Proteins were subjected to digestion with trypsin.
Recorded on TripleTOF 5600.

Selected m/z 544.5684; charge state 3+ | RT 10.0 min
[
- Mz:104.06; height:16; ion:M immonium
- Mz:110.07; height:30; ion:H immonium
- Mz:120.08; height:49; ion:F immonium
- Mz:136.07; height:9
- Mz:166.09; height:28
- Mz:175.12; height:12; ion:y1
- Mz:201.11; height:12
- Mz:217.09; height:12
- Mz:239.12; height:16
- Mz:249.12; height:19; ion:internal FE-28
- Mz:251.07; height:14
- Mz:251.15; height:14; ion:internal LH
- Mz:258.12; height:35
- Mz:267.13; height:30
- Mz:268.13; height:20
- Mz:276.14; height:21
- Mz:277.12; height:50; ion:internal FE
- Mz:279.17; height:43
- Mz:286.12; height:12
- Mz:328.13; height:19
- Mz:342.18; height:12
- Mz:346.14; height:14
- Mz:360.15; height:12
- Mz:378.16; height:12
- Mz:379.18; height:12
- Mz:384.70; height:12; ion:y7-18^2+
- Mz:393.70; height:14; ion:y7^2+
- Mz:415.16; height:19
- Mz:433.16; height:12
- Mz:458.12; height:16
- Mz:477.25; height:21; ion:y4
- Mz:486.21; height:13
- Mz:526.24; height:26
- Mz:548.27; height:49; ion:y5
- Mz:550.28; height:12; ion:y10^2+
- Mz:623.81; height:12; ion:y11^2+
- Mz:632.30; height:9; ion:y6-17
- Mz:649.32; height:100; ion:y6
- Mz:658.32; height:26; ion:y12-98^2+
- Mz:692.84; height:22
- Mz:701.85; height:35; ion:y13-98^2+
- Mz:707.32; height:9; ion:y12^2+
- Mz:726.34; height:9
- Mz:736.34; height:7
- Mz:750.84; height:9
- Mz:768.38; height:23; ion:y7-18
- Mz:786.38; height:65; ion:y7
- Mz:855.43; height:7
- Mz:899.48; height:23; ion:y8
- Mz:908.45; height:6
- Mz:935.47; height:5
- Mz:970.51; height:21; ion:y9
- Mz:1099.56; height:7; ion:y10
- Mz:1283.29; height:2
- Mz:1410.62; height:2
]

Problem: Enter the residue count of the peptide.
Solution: Peptide length = 14 residues.

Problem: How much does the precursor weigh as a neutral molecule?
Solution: 1630.683 Da, found by subtracting 1.00728 from the m/z and multiplying the difference by 3.

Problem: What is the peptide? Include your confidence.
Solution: MSS(+79.97)FEALHTATNSR (98%)

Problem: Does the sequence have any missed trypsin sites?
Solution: No missed cleavages.

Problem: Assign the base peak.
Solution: Peak m/z 649.32 -> y6: the last 6 residues (TATNSR), charge 1+.